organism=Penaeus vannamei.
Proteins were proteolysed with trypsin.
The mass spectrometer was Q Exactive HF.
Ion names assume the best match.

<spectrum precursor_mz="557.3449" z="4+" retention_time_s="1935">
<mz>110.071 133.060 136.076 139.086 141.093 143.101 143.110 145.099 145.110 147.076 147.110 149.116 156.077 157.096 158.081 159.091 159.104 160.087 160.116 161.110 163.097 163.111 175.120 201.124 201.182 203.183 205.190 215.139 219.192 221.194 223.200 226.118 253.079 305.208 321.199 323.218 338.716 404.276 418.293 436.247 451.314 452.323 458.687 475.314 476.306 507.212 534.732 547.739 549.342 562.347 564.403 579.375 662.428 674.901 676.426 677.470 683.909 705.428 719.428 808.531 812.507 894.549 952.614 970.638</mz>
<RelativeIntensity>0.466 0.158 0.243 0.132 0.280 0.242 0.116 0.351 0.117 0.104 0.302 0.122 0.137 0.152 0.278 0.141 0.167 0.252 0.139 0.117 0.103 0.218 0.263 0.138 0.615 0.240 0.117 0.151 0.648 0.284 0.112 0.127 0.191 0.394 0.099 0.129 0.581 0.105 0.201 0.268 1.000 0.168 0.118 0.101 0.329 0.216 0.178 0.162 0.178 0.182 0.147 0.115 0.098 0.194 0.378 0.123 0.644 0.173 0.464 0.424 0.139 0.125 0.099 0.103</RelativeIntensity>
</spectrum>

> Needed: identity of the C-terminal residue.
K (lysine).

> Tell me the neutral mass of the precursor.
2225.350 Da; that is (m/z − 1.00728) times 4.

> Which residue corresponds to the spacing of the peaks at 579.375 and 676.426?
The interval measures 97.051 and matches proline (P), residue mass 97.053.

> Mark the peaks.
451.314 = y1, 579.375 = y2, 676.426 = y3, 338.716 = y3++, 476.306 = b3++, 683.909 = b8++, 719.428 = b9++, 562.347 = y2-NH3, 674.901 = b8-H2O++

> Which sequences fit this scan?
[iTRAQ8plex]-K[iTRAQ8plex]VDITGSGALPQK[iTRAQ8plex]
Reliability: near certain, 99%